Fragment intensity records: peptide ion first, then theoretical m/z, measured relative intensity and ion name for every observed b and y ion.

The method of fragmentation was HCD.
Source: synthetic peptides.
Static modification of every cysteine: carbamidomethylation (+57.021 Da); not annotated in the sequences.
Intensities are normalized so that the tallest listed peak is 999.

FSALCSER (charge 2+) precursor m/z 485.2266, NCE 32
175.12 169 y1
235.11 251 b2
276.12 34 y4++
304.16 29 y2
306.14 109 b3
332.66 79 y5++
368.18 10 y6++
391.19 204 y3
411.69 6 y7++
419.23 10 b4
551.22 824 y4
579.26 2 b5
664.31 588 y5
735.35 999 y6
822.38 797 y7

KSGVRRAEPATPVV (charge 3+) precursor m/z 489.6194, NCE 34
118.09 260 y1
216.13 2 b2
217.15 8 y2
314.21 32 y3
342.72 1 b6++
378.24 3 b7++
415.26 1 y4
442.76 74 b8++
491.28 11 b9++
526.80 112 b10++
528.33 2 b5
548.32 2 y10++
577.33 999 b11++
583.34 2 y6
597.85 2 y11++
625.85 67 b12++
626.36 40 y12++
669.88 5 y13++
675.39 357 b13++
755.46 2 b7
884.51 4 b8

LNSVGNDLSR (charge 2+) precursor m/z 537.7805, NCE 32
175.12 45 y1
228.13 344 b2
262.15 53 y2
302.66 1 y5++
315.17 156 b3
331.17 2 y6++
375.24 136 y3
380.70 11 y7++
414.23 3 b4
424.22 5 y8++
471.26 2 b5
481.24 6 y9++
490.26 55 y4
604.30 93 y5
661.33 999 y6
760.39 250 y7
847.43 604 y8
961.47 124 y9

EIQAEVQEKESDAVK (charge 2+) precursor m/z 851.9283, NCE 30
147.11 461 y1
243.13 91 b2
246.18 274 y2
317.22 395 y3
371.19 487 b3
442.23 212 b4
519.28 271 y5
571.27 339 b5
631.32 81 y11++
648.32 260 y6
666.84 461 y12++
670.34 114 b6
693.82 86 b12++
730.86 999 y13++
776.41 304 y7
787.41 353 y14++
905.46 349 y8
1033.52 712 y9
1132.58 794 y10
1261.63 564 y11
1332.66 736 y12
1386.64 185 b12
1457.68 68 b13
1460.72 215 y13

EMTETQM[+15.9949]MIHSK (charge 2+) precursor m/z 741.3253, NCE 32
147.11 158 y1
234.14 629 y2
261.09 496 b2
362.14 156 b3
371.20 999 y3
484.29 300 y4
491.18 78 b4
496.24 209 y8++
560.76 69 y9++
592.23 38 b5
611.28 292 y10++
615.33 99 y5
676.80 56 y11++
720.29 70 b6
762.36 559 y6
890.42 357 y7
991.47 791 y8
1120.51 274 y9
1221.56 407 y10

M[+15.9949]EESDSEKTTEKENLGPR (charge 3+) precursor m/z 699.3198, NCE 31
175.12 69 y1
277.09 445 b2
329.19 188 y3
406.13 289 b3
407.23 65 y7++
442.28 70 y4
522.28 59 y9++
556.32 207 y5
572.80 99 y10++
636.85 263 y11++
685.36 332 y6
744.89 334 y13++
802.40 318 y14++
813.46 262 y7
845.92 940 y15++
910.44 999 y16++
942.50 110 y8
974.96 263 y17++
1043.55 200 y9
1144.60 267 y10

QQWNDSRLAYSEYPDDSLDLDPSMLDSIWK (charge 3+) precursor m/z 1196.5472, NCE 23
147.11 51 y1
257.12 181 b2
333.19 210 y2
446.28 38 y3
533.31 119 y4
538.78 100 y9++
631.80 44 b10++
648.34 73 y5
739.84 182 b12++
761.42 107 y6
821.37 86 b13++
973.96 363 y17++
979.49 65 y8
1028.49 35 b8
1055.49 140 y18++
1076.54 999 y9
1084.98 50 b18++
1099.53 105 b9
1191.57 992 y10
1199.04 53 b20++
1256.55 86 b21++
1262.59 132 b10
1304.66 250 y11
1419.68 340 y12
1478.67 124 b12
1532.77 41 y13
1619.80 92 y14
1641.73 229 b13
1734.83 56 y15
1946.91 94 y17

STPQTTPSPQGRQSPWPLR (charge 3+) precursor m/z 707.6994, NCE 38
175.12 999 y1
189.09 365 b2
288.20 47 y2
385.26 285 y3
548.80 119 y9++
661.36 566 y11++
668.39 280 y5
753.40 483 y13++
755.42 124 y6
803.93 160 y14++
854.45 335 y15++
883.48 124 y7
918.48 111 y16++
967.01 91 y17++

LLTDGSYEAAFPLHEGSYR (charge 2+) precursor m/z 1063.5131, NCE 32
175.12 38 y1
227.18 102 b2
328.22 37 b3
443.25 21 b4
482.24 192 y4
500.27 19 b5
587.30 17 b6
611.28 133 y5
624.31 25 y11++
748.34 194 y6
770.36 53 y13++
842.39 104 y15++
861.42 74 y7
879.41 36 b8
899.91 35 y16++
950.43 106 y17++
950.45 106 b9
958.47 999 y8
1006.97 25 y18++
1021.48 28 b10
1105.54 423 y9
1176.58 368 y10
1247.62 364 y11
1376.66 268 y12
1539.72 171 y13
1626.75 56 y14
1683.78 77 y15
1798.80 37 y16
1899.85 58 y17

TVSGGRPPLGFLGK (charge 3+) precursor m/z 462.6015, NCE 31
147.11 86 y1
159.11 6 y3++
201.12 162 b2
204.13 225 y2
261.16 6 y5++
288.16 8 b3
317.22 80 y3
414.75 13 y8++
464.29 12 y4
521.31 49 y5
521.31 49 y10++
549.82 90 y11++
593.34 999 y12++
642.87 31 y13++
731.45 9 y7
828.50 64 y8

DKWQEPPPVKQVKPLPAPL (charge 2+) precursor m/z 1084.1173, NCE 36
229.15 999 y2
244.13 161 b2
300.19 58 y3
397.24 238 y4
430.21 211 b3
510.33 26 y5
545.85 6 y10++
558.27 90 b4
607.38 90 y6
643.91 16 y12++
687.31 173 b5
692.44 108 y13++
735.48 116 y7
740.97 138 y14++
780.93 10 b13++
784.36 50 b6
834.54 30 y8
881.42 20 b7
886.00 30 b15++
962.60 31 y9
970.04 28 b17++
1026.60 7 y18++
1077.54 19 b9
1090.70 29 y10
1205.63 12 b10
1286.82 42 y12
1333.69 7 b11
1383.87 55 y13
1432.76 8 b12
1480.93 64 y14

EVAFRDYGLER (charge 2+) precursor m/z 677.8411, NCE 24
175.12 465 y1
229.12 92 b2
300.16 53 b3
304.16 28 y2
474.27 52 y4
563.79 44 y9++
603.32 48 b5
613.32 671 y10++
637.33 999 y5
718.35 979 b6
752.36 109 y6
881.42 20 b7
938.44 20 b8
1051.52 61 b9
1180.56 282 b10